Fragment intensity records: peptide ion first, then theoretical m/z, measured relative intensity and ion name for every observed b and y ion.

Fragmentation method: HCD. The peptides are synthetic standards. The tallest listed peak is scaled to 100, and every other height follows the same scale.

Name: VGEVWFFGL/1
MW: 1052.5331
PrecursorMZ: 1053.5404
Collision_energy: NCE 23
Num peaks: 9
336.19 11 y(3)
385.21 17 b(4)
483.26 10 y(4)
571.29 48 b(5)
669.34 46 y(5)
718.36 100 b(6)
768.41 7 y(6)
865.42 90 b(7)
922.45 32 b(8)

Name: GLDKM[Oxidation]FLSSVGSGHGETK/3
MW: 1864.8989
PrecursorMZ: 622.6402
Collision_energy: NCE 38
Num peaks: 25
147.11 28 y(1)
171.11 21 b(2)
248.16 26 y(2)
286.14 9 b(3)
286.15 9 y(5)++
314.66 3 y(6)++
358.17 7 y(7)++
377.20 2 y(3)
386.68 11 y(8)++
414.23 12 b(4)
434.22 35 y(4)
436.22 4 y(9)++
561.27 13 b(5)
571.28 22 y(5)
628.30 20 y(6)
708.34 40 b(6)
715.34 23 y(7)
772.36 100 y(8)
821.42 8 b(7)
871.43 18 y(9)
908.45 3 b(8)
958.46 13 y(10)
995.49 4 b(9)
1045.49 21 y(11)
1305.64 2 y(13)

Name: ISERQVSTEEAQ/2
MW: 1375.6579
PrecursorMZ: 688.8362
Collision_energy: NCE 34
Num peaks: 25
147.08 100 y(1)
201.12 3 b(2)
218.11 50 y(2)
347.16 2 y(3)
357.20 1 b(6)++
400.72 1 b(7)++
451.24 1 b(8)++
476.20 1 y(4)
486.27 6 b(4)
515.76 2 b(9)++
577.25 1 y(5)
580.28 1 b(10)++
588.78 1 y(10)++
614.33 5 b(5)
615.80 1 b(11)++
664.28 1 y(6)
713.39 11 b(6)
800.43 6 b(7)
901.47 5 b(8)
1030.52 15 b(9)
1047.51 1 y(9)
1159.56 23 b(10)
1176.55 1 y(10)
1230.60 10 b(11)
1263.58 1 y(11)

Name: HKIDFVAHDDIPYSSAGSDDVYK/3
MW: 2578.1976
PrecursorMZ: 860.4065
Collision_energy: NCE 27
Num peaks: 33
147.11 5 y(1)
266.16 24 b(2)
310.18 4 y(2)
379.25 3 b(3)
409.24 3 y(3)
474.76 5 b(8)++
494.27 4 b(4)
524.27 3 y(4)
532.27 9 b(9)++
589.78 81 b(10)++
644.79 49 y(12)++
646.33 100 b(11)++
694.85 10 b(12)++
740.41 4 b(6)
776.38 11 b(13)++
783.35 12 y(7)
811.45 11 b(7)
819.90 9 b(14)++
854.39 27 y(8)
884.89 4 y(16)++
898.93 4 b(16)++
920.41 3 y(17)++
941.42 12 y(9)
948.51 3 b(8)
1028.45 25 y(10)
1028.47 25 b(19)++
1085.99 4 b(20)++
1135.52 5 b(21)++
1157.53 25 y(21)++
1178.56 5 b(10)
1191.52 5 y(11)
1288.57 79 y(12)
1291.64 28 b(11)

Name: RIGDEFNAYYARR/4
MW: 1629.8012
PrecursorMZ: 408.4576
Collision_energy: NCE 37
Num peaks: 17
175.12 44 y(1)
201.63 2 y(3)++
270.19 13 b(2)
283.16 13 y(4)++
327.21 13 b(3)
364.70 15 y(5)++
400.21 33 y(6)++
402.26 4 y(3)
442.24 100 b(4)
457.24 43 y(7)++
530.77 11 y(8)++
565.32 8 y(4)
571.28 49 b(5)
718.35 5 b(6)
728.38 3 y(5)
799.42 2 y(6)
832.39 2 b(7)

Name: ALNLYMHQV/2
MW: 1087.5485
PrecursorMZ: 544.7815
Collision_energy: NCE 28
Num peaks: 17
118.09 4 y(1)
185.13 55 b(2)
246.14 12 y(2)
299.17 66 b(3)
339.16 1 y(5)++
383.20 53 y(3)
412.26 9 b(4)
452.72 4 y(7)++
509.26 3 y(8)++
514.24 44 y(4)
575.32 2 b(5)
677.31 89 y(5)
790.39 41 y(6)
843.42 2 b(7)
904.43 100 y(7)
971.48 2 b(8)
1017.52 4 y(8)

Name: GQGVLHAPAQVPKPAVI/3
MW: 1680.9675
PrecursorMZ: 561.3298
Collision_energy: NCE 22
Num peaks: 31
132.10 36 y(1)
186.09 16 b(2)
231.17 4 y(2)
243.11 2 b(3)
312.71 22 y(6)++
342.18 2 b(4)
362.24 2 y(7)++
399.26 9 y(4)
416.23 4 b(9)++
426.27 2 y(8)++
480.26 43 b(10)++
510.32 3 y(10)++
527.36 1 y(5)
529.79 38 b(11)++
545.83 1 y(11)++
614.36 3 y(12)++
624.41 100 y(6)
663.36 8 b(7)
670.91 9 y(13)++
720.44 4 y(14)++
723.48 13 y(7)
726.41 26 b(15)++
748.95 61 y(15)++
760.41 1 b(8)
775.94 84 b(16)++
831.45 9 b(9)
851.53 2 y(8)
959.51 27 b(10)
1019.62 3 y(10)
1058.57 40 b(11)
1090.66 1 y(11)

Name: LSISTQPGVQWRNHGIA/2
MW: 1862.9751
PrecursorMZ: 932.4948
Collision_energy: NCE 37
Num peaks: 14
201.12 28 b(2)
314.21 3 b(3)
397.22 2 y(4)
401.24 2 b(4)
617.83 7 y(11)++
667.36 7 y(6)
853.44 12 y(7)
981.50 15 y(8)
1080.57 5 y(9)
1137.59 9 y(10)
1234.64 100 y(11)
1362.70 8 y(12)
1463.75 6 y(13)
1550.78 2 y(14)

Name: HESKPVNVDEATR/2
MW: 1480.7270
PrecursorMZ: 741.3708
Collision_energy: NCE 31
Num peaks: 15
175.12 5 y(1)
267.11 75 b(2)
347.20 5 y(3)
354.14 11 b(3)
476.25 12 y(4)
482.24 14 b(4)
500.76 5 y(9)++
608.32 5 y(11)++
672.84 7 y(12)++
804.38 7 y(7)
1000.51 100 y(9)
1006.50 7 b(9)
1128.60 12 y(10)
1215.63 58 y(11)
1344.68 11 y(12)

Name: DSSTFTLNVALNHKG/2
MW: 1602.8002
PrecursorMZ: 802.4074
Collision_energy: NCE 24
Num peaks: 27
203.07 11 b(2)
204.13 19 y(2)
290.10 5 b(3)
341.19 26 y(3)
391.15 15 b(4)
455.24 39 y(4)
533.80 10 y(10)++
538.21 11 b(5)
568.32 38 y(5)
607.34 27 y(11)++
639.26 13 b(6)
639.36 67 y(6)
657.86 36 y(12)++
701.38 38 y(13)++
738.43 28 y(7)
744.89 33 y(14)++
752.35 12 b(7)
764.89 8 b(14)++
852.47 96 y(8)
866.39 7 b(8)
965.55 48 y(9)
1036.49 8 b(10)
1066.60 100 y(10)
1149.58 4 b(11)
1213.67 42 y(11)
1314.72 9 y(12)
1400.68 4 b(13)

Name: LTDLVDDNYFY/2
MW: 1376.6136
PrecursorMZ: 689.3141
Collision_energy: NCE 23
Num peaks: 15
182.08 100 y(1)
215.14 4 b(2)
329.15 61 y(2)
330.17 13 b(3)
443.25 12 b(4)
492.21 2 y(3)
542.32 20 b(5)
606.26 2 y(4)
657.35 8 b(6)
772.37 7 b(7)
836.31 6 y(6)
886.42 26 b(8)
935.38 2 y(7)
1049.48 79 b(9)
1196.55 25 b(10)

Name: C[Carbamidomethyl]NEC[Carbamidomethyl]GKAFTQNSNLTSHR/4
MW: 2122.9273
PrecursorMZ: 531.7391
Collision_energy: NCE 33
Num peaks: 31
156.59 2 y(2)++
175.12 25 y(1)
200.11 1 y(3)++
243.13 1 y(6)+++
250.63 7 y(4)++
275.08 17 b(2)
307.17 5 y(5)++
312.18 12 y(2)
364.20 1 y(6)++
399.21 60 y(3)
404.12 17 b(3)
407.71 4 y(7)++
410.66 3 b(7)++
484.19 1 b(8)++
500.26 100 y(4)
534.72 6 b(9)++
564.15 3 b(4)
579.29 6 y(10)++
598.74 4 b(10)++
613.34 37 y(5)
621.18 2 b(5)
652.82 2 y(11)++
655.77 5 b(11)++
699.28 4 b(12)++
727.38 27 y(6)
749.27 2 b(6)
814.42 15 y(7)
820.31 5 b(7)
928.46 12 y(8)
967.38 7 b(8)
1068.42 2 b(9)